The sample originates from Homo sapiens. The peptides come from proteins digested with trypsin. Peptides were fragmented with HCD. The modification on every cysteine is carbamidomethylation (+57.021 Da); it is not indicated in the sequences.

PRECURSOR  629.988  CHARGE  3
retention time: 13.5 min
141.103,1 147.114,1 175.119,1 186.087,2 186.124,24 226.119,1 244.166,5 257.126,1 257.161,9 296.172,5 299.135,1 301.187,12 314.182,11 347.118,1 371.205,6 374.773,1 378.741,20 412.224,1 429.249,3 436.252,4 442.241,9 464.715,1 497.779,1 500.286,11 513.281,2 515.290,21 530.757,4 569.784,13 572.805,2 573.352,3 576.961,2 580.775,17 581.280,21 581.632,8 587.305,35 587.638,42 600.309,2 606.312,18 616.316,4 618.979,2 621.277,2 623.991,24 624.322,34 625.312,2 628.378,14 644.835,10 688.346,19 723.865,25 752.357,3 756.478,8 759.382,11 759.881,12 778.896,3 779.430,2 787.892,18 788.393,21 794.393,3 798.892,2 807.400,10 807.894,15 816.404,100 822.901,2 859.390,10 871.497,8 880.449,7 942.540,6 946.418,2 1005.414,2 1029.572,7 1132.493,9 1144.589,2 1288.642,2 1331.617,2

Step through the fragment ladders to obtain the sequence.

A neutral mass of 1886.942 Da follows from the precursor at m/z 629.988 with charge 3+.

y ladder, read from the C-terminal end, beginning with water plus a proton (19.018):
y1 147.114: +128.096 = K
y2 244.166: +97.052 = P
y3 301.187: +57.021 = G
y4 429.249: +128.062 = Q
y5 500.286: +71.037 = A
y6 628.378: +128.092 = K
y7 756.478: +128.100 = K
y8 871.497: +115.019 = D
y9 942.540: +71.043 = A
y10 1029.572: +87.032 = S
y11 1144.589: +115.017 = D
y13 1288.642: +144.053 = a gap that could be G + S
Beyond the last y ion, up to the whole peptide (MH+): 599.31 = a gap (residues unknown)

b ladder (N-terminus first), start = proton (1.007):
b ion 257.161: +256.154 = a gap that could be K + Q
b ion 314.182: +57.021 = G
b ion 371.205: +57.023 = G
b ion 442.241: +71.036 = A
b ion 513.281: +71.040 = A
b ion 600.309: +87.028 = S
b ion 859.390: +259.081 = a gap that could be C(+57.02) + V, or M + Q
b ion 946.418: +87.028 = S
b ion 1132.493: +186.075 = a gap that could be W, or A + D, or E + G

From these steps alone: [gap 256.154]GGAAS[gap 144.053]DSADKKAQGPK.

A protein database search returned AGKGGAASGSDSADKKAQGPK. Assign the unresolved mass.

256.154 Da is AGK, whose residues add up to 256.154.
144.053 Da is GS, whose residues add up to 144.053.
Calculated mass 1886.945 Da; observed 1886.942 Da.

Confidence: almost certain
Fragment assignments: {"816.404": "y(18)^2", "587.638": "y(19)^3 M+1", "587.305": "y(19)^3", "624.322": "prec-NH3^3", "723.865": "y(15)^2", "623.991": "prec-H2O^3", "186.124": "internal GK", "515.290": "y(10)^2", "788.393": "y(17)^2 M+1", "378.741": "y(7)^2", "688.346": "y(14)^2", "606.312": "y(20)^3", "787.892": "y(17)^2", "807.894": "y(18)-NH3^2", "628.378": "y(6)", "759.881": "y(16)^2 M+1", "301.187": "y(3)", "500.286": "y(5)", "314.182": "b(4)", "759.382": "y(16)^2", "859.390": "b(11)", "807.400": "y(18)-H2O^2", "644.835": "y(13)^2", "1132.493": "b(14)", "257.161": "b(3)", "442.241": "b(6)", "871.497": "y(8)", "756.478": "y(7)", "1029.572": "y(10)", "880.449": "y(19)^2", "942.540": "y(9)", "371.205": "b(5)", "244.166": "y(2)", "296.172": "b(4)-H2O", "616.316": "y(12)^2", "436.252": "y(8)^2", "429.249": "y(4)", "778.896": "y(17)-H2O^2", "794.393": "b(18)^2", "513.281": "b(7)", "822.901": "b(19)^2", "572.805": "y(11)^2", "600.309": "b(8)", "946.418": "b(12)", "1288.642": "y(13)", "1144.589": "y(11)", "186.087": "internal QG", "257.126": "internal AQG", "412.224": "y(4)-NH3", "464.715": "b(12)-H2O^2", "347.118": "internal SGSD", "147.114": "y(1)"}